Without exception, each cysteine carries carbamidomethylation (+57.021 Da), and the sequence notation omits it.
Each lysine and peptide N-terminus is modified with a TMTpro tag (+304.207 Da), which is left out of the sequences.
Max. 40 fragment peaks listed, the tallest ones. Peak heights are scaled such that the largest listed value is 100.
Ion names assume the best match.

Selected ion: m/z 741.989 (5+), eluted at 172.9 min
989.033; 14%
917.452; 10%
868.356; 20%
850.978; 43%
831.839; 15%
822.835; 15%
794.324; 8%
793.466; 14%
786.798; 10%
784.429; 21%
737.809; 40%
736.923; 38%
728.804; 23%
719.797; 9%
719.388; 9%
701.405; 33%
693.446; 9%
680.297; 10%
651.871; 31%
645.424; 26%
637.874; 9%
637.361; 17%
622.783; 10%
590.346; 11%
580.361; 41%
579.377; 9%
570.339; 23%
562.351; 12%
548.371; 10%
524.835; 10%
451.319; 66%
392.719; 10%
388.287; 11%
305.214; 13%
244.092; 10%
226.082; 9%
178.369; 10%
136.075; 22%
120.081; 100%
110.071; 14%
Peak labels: 451.32 y1 +K; 580.36 y2 +E; 693.45 y3 +L; 570.34 b4++; 651.87 b5++ +Y; 701.41 b6++ +V; 736.92 b7++ +A; 793.47 b8++ +L; 850.98 b9++ +D; 989.03 b11++ +FE; 562.35 y2-H2O; 226.08 EN-H2O internal; 244.09 EN internal; 120.08 F immonium; 136.08 Y immonium; 305.21 cleaved tag
Peptide call: EKLCYVALDFENEMATAASSSSLEK
Assignment confidence: 0.90
Close rivals: none close
Molecular formula: C143[13C]21H264N32[15N]6O53S2
Theoretical neutral mass: 3704.9099 Da
Share of listed intensity explained: 59%
Backbone bonds with an ion: 10 of 24
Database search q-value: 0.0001
Neutral mass: 3704.909 Da

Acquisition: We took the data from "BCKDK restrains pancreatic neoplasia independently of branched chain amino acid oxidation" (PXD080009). Origin (species): Mus musculus. Experimental condition: material: pancreas tissue; extract: phosphopeptide enrichment (Fe-NTA). Proteolytic enzyme: trypsin. The instrument in this experiment was Orbitrap Fusion Lumos; ions were fragmented by HCD.